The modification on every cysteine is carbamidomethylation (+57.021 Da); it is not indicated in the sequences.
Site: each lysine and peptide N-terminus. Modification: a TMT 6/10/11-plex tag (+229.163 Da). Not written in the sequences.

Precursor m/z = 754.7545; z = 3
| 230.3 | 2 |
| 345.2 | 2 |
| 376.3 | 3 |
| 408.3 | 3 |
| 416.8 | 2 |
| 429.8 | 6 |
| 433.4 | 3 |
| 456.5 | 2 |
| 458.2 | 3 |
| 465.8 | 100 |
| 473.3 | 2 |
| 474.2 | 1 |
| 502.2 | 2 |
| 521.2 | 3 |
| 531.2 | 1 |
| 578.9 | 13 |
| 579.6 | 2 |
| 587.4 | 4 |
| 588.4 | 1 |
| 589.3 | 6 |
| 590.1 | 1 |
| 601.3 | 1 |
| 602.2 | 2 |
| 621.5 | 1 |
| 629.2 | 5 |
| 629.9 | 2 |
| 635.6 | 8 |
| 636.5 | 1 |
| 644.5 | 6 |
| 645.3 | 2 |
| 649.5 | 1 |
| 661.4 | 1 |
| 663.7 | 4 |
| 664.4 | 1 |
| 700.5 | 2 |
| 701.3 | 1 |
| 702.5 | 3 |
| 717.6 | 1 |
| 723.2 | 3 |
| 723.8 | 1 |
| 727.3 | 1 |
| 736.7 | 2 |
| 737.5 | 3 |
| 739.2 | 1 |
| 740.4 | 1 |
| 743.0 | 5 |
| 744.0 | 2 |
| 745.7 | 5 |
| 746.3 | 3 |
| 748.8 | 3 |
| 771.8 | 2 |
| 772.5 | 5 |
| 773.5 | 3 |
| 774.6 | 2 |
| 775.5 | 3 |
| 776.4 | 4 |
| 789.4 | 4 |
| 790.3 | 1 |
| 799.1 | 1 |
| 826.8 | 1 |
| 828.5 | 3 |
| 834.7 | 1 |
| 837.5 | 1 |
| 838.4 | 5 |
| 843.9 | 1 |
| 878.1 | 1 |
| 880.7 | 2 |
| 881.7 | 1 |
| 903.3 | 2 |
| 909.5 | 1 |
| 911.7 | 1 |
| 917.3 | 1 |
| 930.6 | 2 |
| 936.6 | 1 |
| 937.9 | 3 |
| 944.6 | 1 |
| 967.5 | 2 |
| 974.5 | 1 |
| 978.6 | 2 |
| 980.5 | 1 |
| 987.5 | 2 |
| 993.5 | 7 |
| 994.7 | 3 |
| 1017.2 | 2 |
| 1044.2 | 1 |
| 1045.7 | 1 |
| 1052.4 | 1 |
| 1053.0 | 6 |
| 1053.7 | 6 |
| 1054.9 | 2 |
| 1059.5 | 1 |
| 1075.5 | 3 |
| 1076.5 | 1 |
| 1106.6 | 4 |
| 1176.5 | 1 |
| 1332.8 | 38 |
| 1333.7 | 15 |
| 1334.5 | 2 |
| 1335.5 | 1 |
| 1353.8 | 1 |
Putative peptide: VEKDPELGFSISGGVGGR (confidence 0.99)
Monoisotopic mass: 2261.2421 Da | Matched intensity: 55% | Bonds covered: 10 of 17 | Protein match: Erbin (ERBIN, Q96RT1) | Residues: 1326-1343 | Species: Homo sapiens | Precursor neutral mass: 2261.242 Da
What each peak is: b3^2 408.3; b2 458.2; b4^2 465.8; y6 502.2; b6^2 578.9; y7 589.3; y7 M+1 590.1; b7^2 635.6; y8 702.5; b9^2 737.5; y9 789.4; y9 M+1 790.3; b11-H2O^2 828.5; b15^2 987.5; y11 993.5; y11 M+1 994.7; y12 1106.6; y14 1332.8; y14 M+1 1333.7

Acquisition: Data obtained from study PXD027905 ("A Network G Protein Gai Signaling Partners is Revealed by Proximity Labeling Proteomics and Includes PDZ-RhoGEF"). Material from Homo sapiens was analysed. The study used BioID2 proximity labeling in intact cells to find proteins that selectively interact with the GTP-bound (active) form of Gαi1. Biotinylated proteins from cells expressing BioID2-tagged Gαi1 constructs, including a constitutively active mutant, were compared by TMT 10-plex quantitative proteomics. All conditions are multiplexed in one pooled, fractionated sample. The peptides result from digestion with trypsin. Fragmentation: CID; instrument: Orbitrap Fusion. Low-resolution MS/MS; allow 0.5 m/z on fragment masses.